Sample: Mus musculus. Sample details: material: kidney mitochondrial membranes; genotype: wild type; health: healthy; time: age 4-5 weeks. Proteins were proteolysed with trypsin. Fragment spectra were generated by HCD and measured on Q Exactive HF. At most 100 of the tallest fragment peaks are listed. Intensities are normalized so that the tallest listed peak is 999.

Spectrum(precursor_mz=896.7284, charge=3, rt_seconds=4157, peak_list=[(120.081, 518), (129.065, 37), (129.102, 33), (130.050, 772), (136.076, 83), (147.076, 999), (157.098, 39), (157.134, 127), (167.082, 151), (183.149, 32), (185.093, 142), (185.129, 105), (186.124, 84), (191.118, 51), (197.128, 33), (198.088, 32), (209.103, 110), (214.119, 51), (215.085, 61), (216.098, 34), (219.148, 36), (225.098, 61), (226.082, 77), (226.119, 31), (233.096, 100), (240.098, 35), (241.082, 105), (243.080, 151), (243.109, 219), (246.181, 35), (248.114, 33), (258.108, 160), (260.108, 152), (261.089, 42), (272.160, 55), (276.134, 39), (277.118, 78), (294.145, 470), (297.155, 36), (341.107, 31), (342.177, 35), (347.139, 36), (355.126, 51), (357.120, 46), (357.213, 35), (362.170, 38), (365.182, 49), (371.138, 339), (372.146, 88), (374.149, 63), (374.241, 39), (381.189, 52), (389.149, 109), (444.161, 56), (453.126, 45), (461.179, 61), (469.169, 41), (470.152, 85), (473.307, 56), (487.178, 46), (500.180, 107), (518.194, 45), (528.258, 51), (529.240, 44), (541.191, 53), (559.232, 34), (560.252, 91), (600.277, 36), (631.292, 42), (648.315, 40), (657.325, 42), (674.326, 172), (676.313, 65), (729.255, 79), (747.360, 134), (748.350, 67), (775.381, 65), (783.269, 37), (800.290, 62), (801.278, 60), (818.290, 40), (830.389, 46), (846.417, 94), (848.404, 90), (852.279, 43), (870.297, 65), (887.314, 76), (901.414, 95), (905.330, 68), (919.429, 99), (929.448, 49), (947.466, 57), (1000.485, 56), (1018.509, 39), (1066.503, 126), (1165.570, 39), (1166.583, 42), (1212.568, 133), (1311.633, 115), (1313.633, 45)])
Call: EMQENDASMQNVVFDYLHATAFQ
Estimated probability: 0.99
Calculated monoisotopic mass: 2687.1632 Da; Intensity explained: 62%; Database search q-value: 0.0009; Organism: Mus musculus; Precursor neutral mass: 2687.163 Da; Order not fixed by the main ion series: E1-M2, N5-A7, M9-V12, F14-L17, H18-T20
What each peak is:
  120.081 imm. F
  129.065 y1-H2O
  130.050 y1-NH3
  136.076 imm. Y
  147.076 y1
  186.124 internal NV-CO
  209.103 internal HA
  214.119 internal NV
  233.096 a2
  240.098 internal QE-H2O
  243.080 b2-H2O
  243.109 internal QN
  258.108 internal QE
  260.108 internal MQ
  261.089 b2
  276.134 y2-H2O
  277.118 y2-NH3
  294.145 y2
  342.177 internal QNV
  347.139 internal SMQ
  362.170 internal VFD
  365.182 y3
  371.138 b3-H2O
  374.149 internal MQN
  381.189 internal HATA
  389.149 b3
  461.179 internal SMQN
  487.178 internal QEND
  500.180 b4-H2O
  518.194 b4
  529.240 internal DYLH
  674.326 y6
  729.255 b6-H2O
  800.290 b7-H2O
  801.278 b7-NH3
  818.290 b7
  887.314 b8-H2O
  905.330 b8
  1212.568 y10
  1311.633 y11